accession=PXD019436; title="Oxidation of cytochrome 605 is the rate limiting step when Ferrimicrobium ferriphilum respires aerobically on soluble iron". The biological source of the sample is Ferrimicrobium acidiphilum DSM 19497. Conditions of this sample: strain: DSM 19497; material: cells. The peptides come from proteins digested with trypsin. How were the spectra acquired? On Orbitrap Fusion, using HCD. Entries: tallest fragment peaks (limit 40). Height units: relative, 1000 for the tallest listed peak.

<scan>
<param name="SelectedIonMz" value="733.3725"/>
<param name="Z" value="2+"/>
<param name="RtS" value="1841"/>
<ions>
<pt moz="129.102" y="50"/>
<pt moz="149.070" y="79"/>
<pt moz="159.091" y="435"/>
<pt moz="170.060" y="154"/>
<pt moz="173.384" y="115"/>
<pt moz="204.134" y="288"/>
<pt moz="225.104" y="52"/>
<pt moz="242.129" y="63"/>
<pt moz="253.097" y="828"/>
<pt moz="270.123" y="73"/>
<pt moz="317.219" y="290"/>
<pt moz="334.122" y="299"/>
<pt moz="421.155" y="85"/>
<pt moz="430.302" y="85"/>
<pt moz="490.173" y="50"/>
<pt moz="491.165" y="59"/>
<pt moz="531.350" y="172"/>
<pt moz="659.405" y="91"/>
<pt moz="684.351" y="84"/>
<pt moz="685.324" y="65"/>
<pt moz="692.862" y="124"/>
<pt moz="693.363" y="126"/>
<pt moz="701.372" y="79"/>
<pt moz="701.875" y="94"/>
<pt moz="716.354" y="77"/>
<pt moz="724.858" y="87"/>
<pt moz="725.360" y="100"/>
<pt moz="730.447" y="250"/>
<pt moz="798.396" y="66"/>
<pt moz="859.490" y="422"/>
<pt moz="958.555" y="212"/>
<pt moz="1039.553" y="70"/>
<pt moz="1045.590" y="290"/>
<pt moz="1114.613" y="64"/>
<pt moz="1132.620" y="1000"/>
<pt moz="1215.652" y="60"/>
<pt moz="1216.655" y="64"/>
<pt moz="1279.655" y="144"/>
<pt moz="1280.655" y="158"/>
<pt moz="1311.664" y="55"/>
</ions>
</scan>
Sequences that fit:
1) WM[Oxidation]SSVQ[Deamidated]AQTILGK (99%)
Modified residues: oxidation on M2 and deamidation on Q6
Chemical formula: C64H104N16O21S
Theoretical neutral mass: 1464.7283 Da
Share of listed intensity explained: 71%
Organism: Ferrimicrobium acidiphilum
Order not shown by the fragments: G12-K13
Peak labels: y1-H2O (129.10), imm. W (159.09), y2 (204.13), b2-CH4SO (270.12), y3 (317.22), b2 (334.12), b3 (421.16), y4 (430.30), b4-H2O (490.17), y5 (531.35), y6 (659.41), parent-CH4SO(2+) (701.37), parent-CH4SO(2+) M+1 (701.88), parent-NH3(2+) (724.86), parent-NH3(2+) M+1 (725.36), y7 (730.45), y8 (859.49), y9 (958.56), y10 (1045.59), y11-H2O (1114.61), y11 (1132.62), y12-CH4SO (1215.65), y12-CH4SO M+1 (1216.66), y12 (1279.66), y12 M+1 (1280.66)